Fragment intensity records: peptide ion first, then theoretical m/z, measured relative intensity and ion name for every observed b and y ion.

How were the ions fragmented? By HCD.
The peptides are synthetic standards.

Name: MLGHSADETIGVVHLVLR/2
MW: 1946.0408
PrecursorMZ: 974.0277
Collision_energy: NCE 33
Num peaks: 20
175.12 29 y1
288.20 17 y2
387.27 16 y3
439.21 40 b4
500.36 16 y4
526.24 29 b5
637.41 28 y5
712.31 26 b7
736.48 27 y6
823.45 40 y15++
841.35 22 b8
851.97 19 y16++
892.57 90 y8
1005.66 31 y9
1106.70 40 y10
1235.75 62 y11
1350.77 66 y12
1421.81 79 y13
1508.84 100 y14
1702.92 13 y16

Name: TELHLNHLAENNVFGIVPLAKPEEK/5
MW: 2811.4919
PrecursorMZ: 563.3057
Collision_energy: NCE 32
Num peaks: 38
147.11 100 y1
203.10 8 y3++
231.10 10 b2
251.63 1 y4++
304.51 2 y8+++
351.20 4 y6++
375.23 1 y10+++
386.87 5 b10+++
423.22 5 b7++
443.26 11 y12+++
456.26 33 y8++
476.28 12 y13+++
479.76 11 b8++
481.24 10 b4
502.25 14 y4
544.94 9 b14+++
562.34 14 y10++
563.95 29 b15+++
579.80 17 b10++
590.85 9 y11++
594.32 5 b5
636.82 46 b11++
664.38 28 y12++
693.84 34 b12++
701.38 9 y6
702.38 2 y19+++
708.37 3 b6
713.92 1 y13++
803.44 1 b22+++
814.47 2 y7
816.91 3 b14++
845.42 5 b15++
845.43 5 b7
904.49 5 y24+++
911.52 52 y8
958.51 4 b8
1010.59 4 y9
1158.59 1 b10

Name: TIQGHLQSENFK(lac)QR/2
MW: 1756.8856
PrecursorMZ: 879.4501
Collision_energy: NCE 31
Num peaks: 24
175.12 80 y1
215.14 63 b2
303.18 41 y2
343.20 17 b3
400.22 9 b4
503.29 25 y3
537.28 45 b5
554.77 8 y8++
628.31 4 b11++
650.36 87 y4
679.84 20 y10++
708.35 47 y11++
772.38 20 y12++
778.42 19 b7
865.45 7 b8
893.45 19 y6
980.48 100 y7
1108.54 83 y8
1221.62 97 y9
1255.61 3 b11
1358.68 1 y10
1415.70 21 y11
1455.72 1 b12
1543.76 3 y12

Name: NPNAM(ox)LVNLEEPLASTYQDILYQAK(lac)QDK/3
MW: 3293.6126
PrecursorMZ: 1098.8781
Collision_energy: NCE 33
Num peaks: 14
147.11 54 y1
212.10 24 b2
262.14 18 y2
590.31 25 y4
756.37 45 b7
789.41 28 y6
952.47 69 y7
1065.56 51 y8
1156.57 26 y19++
1241.58 30 b11
1319.67 100 y22++
1421.73 34 y11
1522.76 26 b14
1584.79 36 y12

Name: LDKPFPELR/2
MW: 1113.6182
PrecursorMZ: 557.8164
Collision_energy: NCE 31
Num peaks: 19
175.12 24 y1
229.12 10 b2
257.65 1 y4++
288.20 18 y2
357.21 4 b3
379.71 7 y6++
414.22 3 b7++
417.25 1 y3
443.76 13 y7++
454.27 4 b4
501.27 9 y8++
514.30 14 y4
601.33 2 b5
661.37 17 y5
758.42 100 y6
827.43 2 b7
886.51 6 y7
940.51 1 b8
1001.54 1 y8

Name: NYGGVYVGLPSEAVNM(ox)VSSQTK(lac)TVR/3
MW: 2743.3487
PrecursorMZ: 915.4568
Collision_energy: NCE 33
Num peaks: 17
175.12 53 y1
274.19 7 y2
278.11 19 b2
375.24 14 y3
392.16 12 b4
491.22 11 b5
654.29 12 b6
676.40 15 y5
862.93 9 y15++
891.49 24 y7
911.45 12 y16++
923.46 7 b9
978.52 100 y8
1077.59 26 y9
1338.67 15 y11
1406.70 31 b14
1437.74 28 y12

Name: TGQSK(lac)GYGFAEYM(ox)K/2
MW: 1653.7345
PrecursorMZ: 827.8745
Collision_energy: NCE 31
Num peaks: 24
147.11 32 y1
159.08 54 b2
287.14 69 b3
294.15 75 y2
374.17 90 b4
426.20 20 b8++
457.21 100 y3
541.24 10 y9++
586.25 34 y4
631.30 9 b6
657.29 61 y5
748.84 1 y12++
777.35 21 y13++
794.37 12 b7
804.36 1 y6
851.39 4 b8
861.38 68 y7
998.46 2 b9
1024.44 14 y8
1069.49 2 b10
1081.47 98 y9
1198.54 1 b11
1281.58 17 y10
1368.61 45 y11

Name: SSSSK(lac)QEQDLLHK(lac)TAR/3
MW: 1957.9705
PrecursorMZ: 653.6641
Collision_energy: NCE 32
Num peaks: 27
175.07 81 b2
175.12 76 y1
262.10 7 b3
275.13 100 b5++
342.69 29 y5++
347.20 40 y3
399.24 18 y6++
455.78 21 y7++
513.29 26 y8++
547.32 41 y4
549.25 4 b5
577.32 30 y9++
638.31 2 b11++
641.84 70 y10++
677.31 2 b6
684.38 70 y5
705.87 77 y11++
797.46 12 y6
805.93 65 y12++
849.44 36 y13++
892.96 43 y14++
910.55 15 y7
936.48 4 y15++
1025.57 20 y8
1049.44 7 b9
1153.63 20 y9
1282.68 14 y10